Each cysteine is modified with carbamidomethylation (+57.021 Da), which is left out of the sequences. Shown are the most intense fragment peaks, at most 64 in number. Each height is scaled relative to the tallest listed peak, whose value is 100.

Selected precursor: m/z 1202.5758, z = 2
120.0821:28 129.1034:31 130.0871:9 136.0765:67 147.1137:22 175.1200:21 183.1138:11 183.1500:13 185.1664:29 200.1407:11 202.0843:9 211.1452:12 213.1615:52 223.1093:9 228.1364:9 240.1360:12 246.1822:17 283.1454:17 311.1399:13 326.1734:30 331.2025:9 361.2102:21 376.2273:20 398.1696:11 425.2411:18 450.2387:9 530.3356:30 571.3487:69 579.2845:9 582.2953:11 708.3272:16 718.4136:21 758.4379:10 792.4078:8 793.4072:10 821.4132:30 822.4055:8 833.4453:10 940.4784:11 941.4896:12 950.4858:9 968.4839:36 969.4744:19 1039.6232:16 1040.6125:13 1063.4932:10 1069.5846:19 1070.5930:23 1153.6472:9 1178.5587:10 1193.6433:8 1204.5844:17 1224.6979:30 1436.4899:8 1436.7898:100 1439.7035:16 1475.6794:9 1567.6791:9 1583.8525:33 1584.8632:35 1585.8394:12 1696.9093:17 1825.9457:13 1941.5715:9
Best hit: VLYFSNLENFNDDDFPIDVK, probability 99%
Bond coverage: 10 of 19 | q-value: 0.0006
Peak assignments:
120.0821 28 F immonium
129.1034 31 y1-H2O
130.0871 9 y1-NH3
136.0765 67 Y immonium
147.1137 22 y1
175.1200 21 ?
183.1138 11 ?
183.1500 13 ?
185.1664 29 a2
200.1407 11 ?
202.0843 9 ?
211.1452 12 ?
213.1615 52 b2
223.1093 9 ?
228.1364 9 ?
240.1360 12 ?
246.1822 17 y2
283.1454 17 ?
311.1399 13 ?
326.1734 30 internal PID
331.2025 9 ?
361.2102 21 y3
376.2273 20 b3
398.1696 11 ?
425.2411 18 internal PIDV
450.2387 9 ?
530.3356 30 ?
571.3487 69 y5
579.2845 9 ?
582.2953 11 ?
708.3272 16 ?
718.4136 21 y6
758.4379 10 ?
792.4078 8 ?
793.4072 10 ?
821.4132 30 ?
822.4055 8 ?
833.4453 10 y7
940.4784 11 ?
941.4896 12 ?
950.4858 9 ?
968.4839 36 ?
969.4744 19 ?
1039.6232 16 ?
1040.6125 13 ?
1063.4932 10 y9
1069.5846 19 ?
1070.5930 23 ?
1153.6472 9 ?
1178.5587 10 ?
1193.6433 8 ?
1204.5844 17 ?
1224.6979 30 ?
1436.4899 8 ?
1436.7898 100 ?
1439.7035 16 ?
1475.6794 9 ?
1567.6791 9 y13
1583.8525 33 ?
1584.8632 35 ?
1585.8394 12 ?
1696.9093 17 ?
1825.9457 13 ?
1941.5715 9 ?
Likely co-fragmented peptide: KASYEELFPDANPLALDLLER, charge 2, m/z 1202.64; its peaks: 175.1200 -> y1 | 200.1407 -> b2 | 450.2387 -> b4 | 530.3356 -> y4 | 579.2845 -> b5 | 708.3272 -> b6 | 821.4132 -> b7 | 968.4839 -> b8 | 1039.6232 -> y9 | 1224.6979 -> y11 | 1436.7898 -> y13 | 1583.8525 -> y14

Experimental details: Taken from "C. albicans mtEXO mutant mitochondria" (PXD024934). The sample was sourced from Candida albicans. Sample conditions: material: isolated mitochondria; extract: FASP trypsin digest. Protease: trypsin. The measurements used LTQ Orbitrap Elite as the mass spectrometer and HCD for fragmentation.